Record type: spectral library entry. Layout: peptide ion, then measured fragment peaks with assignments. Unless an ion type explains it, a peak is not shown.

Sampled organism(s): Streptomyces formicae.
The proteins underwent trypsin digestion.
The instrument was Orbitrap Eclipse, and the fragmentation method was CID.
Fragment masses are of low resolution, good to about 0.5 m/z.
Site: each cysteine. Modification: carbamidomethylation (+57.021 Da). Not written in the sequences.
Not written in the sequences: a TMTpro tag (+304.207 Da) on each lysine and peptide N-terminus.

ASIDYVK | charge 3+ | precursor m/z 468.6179
136.05	4	immonium Y
275.66	10	y2^2
346.16	3	b4^2
357.20	6	y3^2
376.23	1	b1
427.77	36	b5^2
451.33	100	y1
452.29	10	y1 13C
477.27	28	b6^2
550.41	18	y2
551.34	3	y2 13C
576.29	3	b3
691.40	26	b4
692.38	6	b4 13C
854.48	28	b5
855.47	9	b5 13C
Chance of being right: 99%

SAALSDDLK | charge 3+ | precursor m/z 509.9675
324.18	5	b4^2
367.71	12	b5^2
397.69	3	y4^2
441.27	5	y5^2
451.35	100	y1
452.28	15	y1 13C
463.22	2	b2
473.71	6	b7-H2O^2
482.70	30	b7^2
497.98	9	y6^2
534.26	7	b3
535.10	2	b3 13C
539.20	92	b8^2
564.45	13	y2
565.41	5	y2 13C
647.47	17	b4
648.47	4	b4 13C
679.43	4	y3
734.40	3	b5
794.44	1	y4
964.45	21	b7
965.48	4	b7 13C
Chance of being right: 99%